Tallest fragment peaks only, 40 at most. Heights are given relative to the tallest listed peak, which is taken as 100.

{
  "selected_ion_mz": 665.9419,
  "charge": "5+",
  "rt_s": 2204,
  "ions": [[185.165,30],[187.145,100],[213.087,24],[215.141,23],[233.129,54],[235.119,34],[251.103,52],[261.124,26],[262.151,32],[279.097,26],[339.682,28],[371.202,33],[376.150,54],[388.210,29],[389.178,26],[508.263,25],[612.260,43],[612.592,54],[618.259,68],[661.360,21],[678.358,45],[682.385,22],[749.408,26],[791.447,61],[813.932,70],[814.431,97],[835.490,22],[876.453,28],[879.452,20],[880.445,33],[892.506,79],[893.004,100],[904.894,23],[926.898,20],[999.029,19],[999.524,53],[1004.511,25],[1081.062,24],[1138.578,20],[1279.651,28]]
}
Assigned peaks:
m/z 371.202: y3 +HSK
m/z 508.263: y4 +H
m/z 749.408: y6 +QL
m/z 880.445: y7 +M
m/z 1279.651: y11
m/z 813.932: y14++ +PHI
m/z 999.029: y18++
m/z 678.358: b6
m/z 339.682: b6++
m/z 791.447: b7 +L
m/z 376.150: internal-PYD
m/z 388.210: internal-LHH
m/z 814.431: y14++ M+1
Best match: KHSLPDLPYDYGALEPHISAQIMQLHHSK
Reliability: 0.90
Calculated monoisotopic mass: 3324.6714 Da
Mass error: +0.5 ppm
Matched intensity: 34%
Backbone bonds with an ion: 9 of 28
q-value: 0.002
Observed mass: 3324.673 Da
Residues the ladder does not order: K1-D6, P8-Y11, G12-E15, P16-I18, S19-I22, Q24-L25, H27-K29

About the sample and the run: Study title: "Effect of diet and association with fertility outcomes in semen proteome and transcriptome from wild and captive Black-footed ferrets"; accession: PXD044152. Derived from Mustela nigripes. Sample details: material: semen (pooled by diet group); method: C18 nanoLC 60 min, Orbitrap Exploris 480, data-dependent acquisition. Digestion was done with trypsin.